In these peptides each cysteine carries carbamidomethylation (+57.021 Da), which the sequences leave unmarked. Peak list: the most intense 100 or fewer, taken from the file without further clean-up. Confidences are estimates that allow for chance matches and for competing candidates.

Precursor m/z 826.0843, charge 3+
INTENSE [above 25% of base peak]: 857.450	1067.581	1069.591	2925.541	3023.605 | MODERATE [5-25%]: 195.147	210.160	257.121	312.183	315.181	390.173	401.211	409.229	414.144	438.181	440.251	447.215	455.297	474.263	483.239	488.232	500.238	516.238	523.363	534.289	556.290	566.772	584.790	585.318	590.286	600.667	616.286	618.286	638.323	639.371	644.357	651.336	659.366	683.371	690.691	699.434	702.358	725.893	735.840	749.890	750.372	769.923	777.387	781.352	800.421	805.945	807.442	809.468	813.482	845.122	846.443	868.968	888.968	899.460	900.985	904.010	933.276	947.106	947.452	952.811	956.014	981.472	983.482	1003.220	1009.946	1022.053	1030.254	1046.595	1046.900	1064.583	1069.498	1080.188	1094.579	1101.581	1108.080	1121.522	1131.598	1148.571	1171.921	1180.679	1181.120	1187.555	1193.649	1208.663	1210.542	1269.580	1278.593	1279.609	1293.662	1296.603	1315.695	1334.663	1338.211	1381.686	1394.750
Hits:
  FPSFHFPSTFTLPLGMIFHPR (90%)
Mods: none; Chemical formula: C122H170N28O26S; Monoisotopic mass: 2475.2562 Da; Precursor mass error: -10.1 ppm; Intensity explained: 21%; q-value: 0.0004; Source protein: Cation channel sperm-associated auxiliary subunit beta (Catsperb, A2RTF1); Position in protein: 399-419; Residues whose order the peaks leave open: F1-H5, F6-S8, T9-T11, P13-L14, M16-I17, H19-R21
Matched peaks:
  1067.581 y9
  857.450 y7
  534.289 y9++
  1180.679 y10
  800.421 y6
  1296.603 b11
  616.286 b5
  947.452 b8
  409.229 y3
  1108.080 y19-NH3++
  1278.593 b11-H2O
  556.290 y4

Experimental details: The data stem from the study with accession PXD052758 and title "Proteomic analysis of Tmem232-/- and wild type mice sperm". The sample is from Mus musculus. The sample: material: sperm from caudal epididymis; time: 8 weeks old; multiplexed genotypes: Tmem232 knockout and wild type. Cleaved with trypsin. Spectra from timsTOF Pro. Processing: isotope clusters collapsed and converted to charge 1; other peaks left as measured.